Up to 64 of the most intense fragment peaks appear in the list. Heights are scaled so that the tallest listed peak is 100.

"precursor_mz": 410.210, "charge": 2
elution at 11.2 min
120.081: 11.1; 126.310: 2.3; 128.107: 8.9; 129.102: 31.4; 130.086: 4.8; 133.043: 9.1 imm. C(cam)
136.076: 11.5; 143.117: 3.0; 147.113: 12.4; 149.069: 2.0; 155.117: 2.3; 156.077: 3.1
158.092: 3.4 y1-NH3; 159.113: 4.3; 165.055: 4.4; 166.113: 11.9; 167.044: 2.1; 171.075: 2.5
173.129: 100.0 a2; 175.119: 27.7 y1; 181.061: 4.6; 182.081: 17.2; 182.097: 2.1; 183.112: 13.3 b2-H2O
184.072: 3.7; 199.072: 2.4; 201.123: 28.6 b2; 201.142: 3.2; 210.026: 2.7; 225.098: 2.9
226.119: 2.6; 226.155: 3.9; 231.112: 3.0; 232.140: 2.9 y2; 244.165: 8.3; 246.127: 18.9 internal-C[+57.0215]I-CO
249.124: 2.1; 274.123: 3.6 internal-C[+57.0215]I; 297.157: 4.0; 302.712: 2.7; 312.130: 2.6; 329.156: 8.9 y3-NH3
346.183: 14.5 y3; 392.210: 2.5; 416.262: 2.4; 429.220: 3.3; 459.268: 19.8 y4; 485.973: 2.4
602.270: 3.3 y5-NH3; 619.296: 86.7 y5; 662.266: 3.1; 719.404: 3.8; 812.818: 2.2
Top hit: TVC[+57.0215]INGR (almost certain)
Mods: carbamidomethylation on C3
Calculated mass: 818.4069 Da
Share of listed intensity explained: 62%
Cleavages seen: 5 of 6
Protein match: Complement factor H (CFH, P08603)
Location: 790-796
Taxon: Homo sapiens
Termini: one end was not made by the enzyme

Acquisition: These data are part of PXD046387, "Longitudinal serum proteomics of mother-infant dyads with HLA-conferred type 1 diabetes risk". The sample is from Homo sapiens. Sample details: material: serum; clinical group: HLA-conferred type 1 diabetes risk. Peptides were produced with trypsin as the protease. These are HCD spectra acquired on Q Exactive HF.